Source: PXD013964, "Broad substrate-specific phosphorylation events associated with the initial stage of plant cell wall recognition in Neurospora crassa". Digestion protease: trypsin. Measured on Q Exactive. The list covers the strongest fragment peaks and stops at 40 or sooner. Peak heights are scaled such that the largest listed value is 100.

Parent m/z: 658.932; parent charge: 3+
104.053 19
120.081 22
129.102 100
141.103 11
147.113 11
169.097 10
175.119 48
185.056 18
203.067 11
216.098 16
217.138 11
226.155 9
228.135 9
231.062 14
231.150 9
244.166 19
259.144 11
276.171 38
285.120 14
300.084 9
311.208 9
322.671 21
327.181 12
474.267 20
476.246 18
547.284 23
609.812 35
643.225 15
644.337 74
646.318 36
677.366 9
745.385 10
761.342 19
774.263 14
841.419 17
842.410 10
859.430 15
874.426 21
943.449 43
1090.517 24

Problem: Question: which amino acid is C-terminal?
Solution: Arginine, R.

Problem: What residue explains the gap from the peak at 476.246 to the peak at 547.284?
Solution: Spacing 71.038 -> alanine (A), residue mass 71.037.

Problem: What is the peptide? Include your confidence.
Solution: DDDS[Phospho]DLMMLNTPAATER (98%)

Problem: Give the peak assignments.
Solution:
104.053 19 immonium M
120.081 22 ?
129.102 100 ?
141.103 11 ?
147.113 11 ?
169.097 10 ?
175.119 48 y1
185.056 18 ?
203.067 11 a2
216.098 16 ?
217.138 11 ?
226.155 9 ?
228.135 9 ?
231.062 14 b2
231.150 9 ?
244.166 19 ?
259.144 11 ?
276.171 38 ?
285.120 14 ?
300.084 9 ?
311.208 9 ?
322.671 21 y6^2
327.181 12 ?
474.267 20 ?
476.246 18 y4
547.284 23 y5
609.812 35 ?
643.225 15 b6-H3PO4
644.337 74 y6
646.318 36 ?
677.366 9 ?
745.385 10 y7
761.342 19 ?
774.263 14 b7-H3PO4
841.419 17 y8-H2O
842.410 10 ?
859.430 15 y8
874.426 21 ?
943.449 43 ?
1090.517 24 ?

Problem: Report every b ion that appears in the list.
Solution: b2.